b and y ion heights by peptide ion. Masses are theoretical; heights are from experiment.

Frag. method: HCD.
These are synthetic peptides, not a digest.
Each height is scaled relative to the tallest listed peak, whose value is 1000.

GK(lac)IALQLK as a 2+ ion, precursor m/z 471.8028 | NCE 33
- 147.113|453 y1
- 258.145|1000 b2
- 260.197|240 y2
- 343.234|28 y6^2
- 371.229|286 b3
- 388.255|195 y3
- 442.266|39 b4
- 501.340|172 y4
- 555.350|36 b5
- 572.377|620 y5
- 685.461|896 y6

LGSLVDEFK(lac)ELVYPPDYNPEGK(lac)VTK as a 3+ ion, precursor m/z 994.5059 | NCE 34
- 147.113|102 y1
- 171.113|34 b2
- 248.160|168 y2
- 258.145|120 b3
- 347.229|76 y3
- 371.229|59 b4
- 415.735|28 y7^2
- 470.297|52 b5
- 547.345|41 y4
- 585.324|54 b6
- 604.366|129 y5
- 660.328|99 y11^2
- 708.854|1000 y12^2
- 714.367|50 b7
- 830.462|448 y7
- 861.435|65 b8
- 944.505|120 y8
- 1061.551|64 b9
- 1076.528|109 b18^2
- 1107.568|129 y9
- 1190.594|268 b10
- 1222.595|85 y10
- 1303.678|122 b11
- 1319.648|329 y11
- 1416.701|527 y12
- 1579.764|39 y13

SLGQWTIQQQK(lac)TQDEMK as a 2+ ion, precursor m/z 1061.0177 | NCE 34
- 147.113|507 y1
- 201.123|1000 b2
- 258.145|183 b3
- 278.153|417 y2
- 386.203|218 b4
- 407.196|229 y3
- 522.223|333 y4
- 650.281|347 y5
- 751.329|959 y6
- 951.445|672 y7
- 1079.504|263 y8
- 1207.562|240 y9
- 1335.621|394 y10
- 1549.753|261 y12

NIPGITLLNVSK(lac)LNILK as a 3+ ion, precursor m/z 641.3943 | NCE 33
- 147.113|177 y1
- 187.144|62 y3^2
- 228.134|562 b2
- 260.197|232 y2
- 325.187|51 b3
- 373.281|82 y3
- 382.208|21 b4
- 400.766|34 y6^2
- 444.282|47 y7^2
- 487.324|286 y4
- 495.293|13 b5
- 596.340|77 b6
- 600.408|331 y5
- 709.424|321 b7
- 718.430|37 b13^2
- 800.524|250 y6
- 822.508|61 b8
- 848.024|117 y15^2
- 887.556|1000 y7
- 936.551|45 b9
- 986.624|298 y8
- 1035.620|14 b10
- 1100.667|489 y9
- 1213.751|269 y10
- 1322.768|43 b12
- 1326.836|98 y11
- 1427.883|119 y12
- 1435.852|22 b13
- 1597.989|26 y14

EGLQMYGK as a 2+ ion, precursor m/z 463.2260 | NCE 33
- 147.113|333 y1
- 187.071|1000 b2
- 204.134|165 y2
- 300.155|307 b3
- 367.198|492 y3
- 428.214|355 b4